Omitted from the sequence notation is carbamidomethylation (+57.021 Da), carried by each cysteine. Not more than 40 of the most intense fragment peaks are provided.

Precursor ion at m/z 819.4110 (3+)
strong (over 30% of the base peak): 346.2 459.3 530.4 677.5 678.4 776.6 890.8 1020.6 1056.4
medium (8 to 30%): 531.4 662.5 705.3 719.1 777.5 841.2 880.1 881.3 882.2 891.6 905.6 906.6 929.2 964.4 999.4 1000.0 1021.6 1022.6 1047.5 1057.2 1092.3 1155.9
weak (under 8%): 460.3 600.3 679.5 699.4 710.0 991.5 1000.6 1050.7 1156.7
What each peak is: 677.5 -> y6, 776.6 -> y7 or b14²⁺, 890.8 -> b16²⁺, 678.4 -> y6 M+1, 530.4 -> y5, 1020.6 -> y9, 459.3 -> y4, 346.2 -> y3, 1056.4 -> b19²⁺, 841.2 -> b15²⁺, 1021.6 -> y9 M+1, 905.6 -> y8, 719.1 -> b13²⁺, 964.4 -> b17²⁺, 662.5 -> b12²⁺, 531.4 -> y5 M+1, 1155.9 -> b21²⁺, 906.6 -> y8 M+1, 999.4 -> b18²⁺, 929.2 -> y17²⁺, 460.3 -> y4 M+1, 1050.7 -> y19²⁺, 710.0 -> b13-H2O²⁺, 699.4 -> b6, 600.3 -> b5
ID: LDQGWVGHVSEDLDEVFALAQK
Confidence: 99%
Formula: C110H166N28O36 | Monoisotopic mass: 2455.2020 Da | Bond coverage: 12 of 21 | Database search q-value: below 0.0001 | Measured neutral mass: 2455.211 Da

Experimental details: The biological material was derived from Cutibacterium granulosum DSM 20700. Enzyme used for proteolysis: trypsin. Recorded with CID fragmentation (instrument: Orbitrap Fusion Lumos). Fragment tolerance: 0.5 m/z.